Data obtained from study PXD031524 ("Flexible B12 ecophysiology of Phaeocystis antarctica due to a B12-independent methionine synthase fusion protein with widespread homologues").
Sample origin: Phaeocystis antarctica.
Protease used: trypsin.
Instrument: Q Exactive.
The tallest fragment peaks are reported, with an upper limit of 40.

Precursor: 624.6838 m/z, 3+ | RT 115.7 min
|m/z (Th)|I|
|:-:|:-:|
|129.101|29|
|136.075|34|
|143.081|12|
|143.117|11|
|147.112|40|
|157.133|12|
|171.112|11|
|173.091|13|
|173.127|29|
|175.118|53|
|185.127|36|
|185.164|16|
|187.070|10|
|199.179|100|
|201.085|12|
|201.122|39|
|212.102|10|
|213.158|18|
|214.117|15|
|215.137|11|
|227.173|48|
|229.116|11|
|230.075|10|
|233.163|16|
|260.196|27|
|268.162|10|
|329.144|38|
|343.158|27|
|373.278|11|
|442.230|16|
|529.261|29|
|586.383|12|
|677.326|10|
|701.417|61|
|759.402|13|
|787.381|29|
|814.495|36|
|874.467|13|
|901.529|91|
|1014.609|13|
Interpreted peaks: 147.112 [y1], 260.196 [y2], 373.278 [y3], 586.383 [y5], 701.417 [y6], 814.495 [y7], 901.529 [y8], 1014.609 [y9], 227.173 [b2], 787.381 [b8], 129.101 [y1-H2O], 199.179 [a2], 157.133 [internal IA-CO], 173.091 [internal AT], 173.127 [internal LS-CO], 185.127 [internal IA], 185.164 [internal VI-CO], 187.070 [internal DA], 201.122 [internal LS], 213.158 [internal VI], 214.117 [internal NV], 229.116 [internal ID], 230.075 [internal DN], 329.144 [internal DNV], 343.158 [internal IDN], 442.230 [internal IDNV]
Matches:
#1 LIATGSEDALSIDNVILK (99%)
Mods: none
Formula: C82H142N20O29
Theoretical neutral mass: 1871.0252 Da
Explained intensity: 76%
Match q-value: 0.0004
From protein: Small ribosomal subunit protein uS3c (rps3, G9FI69)
Protein positions: 79-96
Neutral mass: 1871.030 Da
Residues whose order the peaks leave open: A3-D8, N14-V15